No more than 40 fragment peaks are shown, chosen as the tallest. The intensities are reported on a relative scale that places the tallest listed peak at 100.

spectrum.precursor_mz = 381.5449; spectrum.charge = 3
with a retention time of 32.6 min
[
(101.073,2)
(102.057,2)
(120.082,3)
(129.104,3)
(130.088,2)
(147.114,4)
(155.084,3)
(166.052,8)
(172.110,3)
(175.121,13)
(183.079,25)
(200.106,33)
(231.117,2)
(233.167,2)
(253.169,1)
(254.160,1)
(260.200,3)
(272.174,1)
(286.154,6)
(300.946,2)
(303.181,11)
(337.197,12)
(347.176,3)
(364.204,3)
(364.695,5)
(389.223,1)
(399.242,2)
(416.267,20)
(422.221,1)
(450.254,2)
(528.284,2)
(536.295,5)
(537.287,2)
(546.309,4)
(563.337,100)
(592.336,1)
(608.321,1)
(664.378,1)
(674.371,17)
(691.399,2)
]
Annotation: y1+ +R 175.121 | y2+ +Q 303.181 | y3+ +F 450.254 | y4+ +S 537.287 | y5+ +A 608.321 | b4+ 422.221 | y2-NH3+ 286.154 | imm(Q) 101.073 | imm(F) 120.082
Matches:
1) IHNGIASFQR (prob. 99%)
PTMs: none
Chemical formula: C50H79N17O14
Monoisotopic mass: 1141.5992 Da
Error: +11.9 ppm
Backbone bonds with an ion: 6 of 9
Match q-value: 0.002
Precursor neutral mass: 1141.613 Da
Residues the ladder does not order: I1-G4

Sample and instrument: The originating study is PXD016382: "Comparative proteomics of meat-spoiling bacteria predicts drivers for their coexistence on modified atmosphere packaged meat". The sample: material: bacterial cells; medium: meat simulation medium; time: exponential growth phase. The enzyme used for digestion was trypsin. MS instrument: Q Exactive HF-X | fragmentation: HCD.